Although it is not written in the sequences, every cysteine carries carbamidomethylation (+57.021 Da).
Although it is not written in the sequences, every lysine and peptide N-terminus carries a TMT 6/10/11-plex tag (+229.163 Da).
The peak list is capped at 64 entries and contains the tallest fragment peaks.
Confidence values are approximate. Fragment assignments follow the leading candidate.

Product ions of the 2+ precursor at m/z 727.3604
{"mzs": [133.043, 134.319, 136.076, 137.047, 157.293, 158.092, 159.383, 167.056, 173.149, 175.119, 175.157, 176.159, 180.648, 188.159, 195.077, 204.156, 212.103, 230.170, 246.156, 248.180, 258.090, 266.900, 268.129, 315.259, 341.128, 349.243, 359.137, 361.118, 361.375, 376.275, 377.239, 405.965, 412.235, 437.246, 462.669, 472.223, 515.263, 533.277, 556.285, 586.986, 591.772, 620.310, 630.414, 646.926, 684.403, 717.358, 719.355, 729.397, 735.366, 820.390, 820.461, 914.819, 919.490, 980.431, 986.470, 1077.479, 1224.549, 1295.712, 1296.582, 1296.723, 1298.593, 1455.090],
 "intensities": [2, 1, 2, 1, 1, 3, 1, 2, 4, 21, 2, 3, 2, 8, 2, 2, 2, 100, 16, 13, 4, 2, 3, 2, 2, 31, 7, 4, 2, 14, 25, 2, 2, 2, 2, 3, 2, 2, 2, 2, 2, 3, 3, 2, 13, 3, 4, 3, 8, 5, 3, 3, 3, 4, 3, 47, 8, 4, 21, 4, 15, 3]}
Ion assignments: 175.12: y1, 246.16: y2, 719.36: y6, 820.39: y7, 980.43: y8, 1077.48: y9, 377.24: b1, 735.37: b4, 919.49: b6, 158.09: y1-NH3, 717.36: b4-H2O, 349.24: a1, 341.13: int. PCT-H2O, 359.14: int. PCT, 361.12: int. ACE, 472.22: int. PCTL, 133.04: immonium C(cam), 230.17: whole tag
Top hit: FPCTLACEAR (confidence 99%)
Modifications: only the fixed ones
Formula: C59[13C]4H101N16[15N]O18S2
Calculated mass: 1452.7056 Da
Explained intensity: 62%
Source protein: Laminin subunit alpha-3 (LAMA3, Q16787)
Protein's organism: Homo sapiens
Stretches of unproven order: L5-A6, C7-E8

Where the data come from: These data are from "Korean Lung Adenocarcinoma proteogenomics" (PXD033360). The sample analysed here came from Homo sapiens. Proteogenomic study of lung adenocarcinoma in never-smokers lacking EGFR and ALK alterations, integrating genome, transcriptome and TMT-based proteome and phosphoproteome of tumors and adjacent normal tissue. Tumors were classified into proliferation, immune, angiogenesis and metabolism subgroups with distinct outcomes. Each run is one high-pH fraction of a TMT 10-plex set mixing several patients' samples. Experimental condition: material: lung tissue; clinical group: never-smoker lung adenocarcinoma without EGFR or ALK alteration; extract: tryptic peptides, high-pH reversed-phase fraction, global proteome; fraction: 6. The sample was digested using trypsin. For these measurements the instrument was Q Exactive and fragmentation was done by HCD.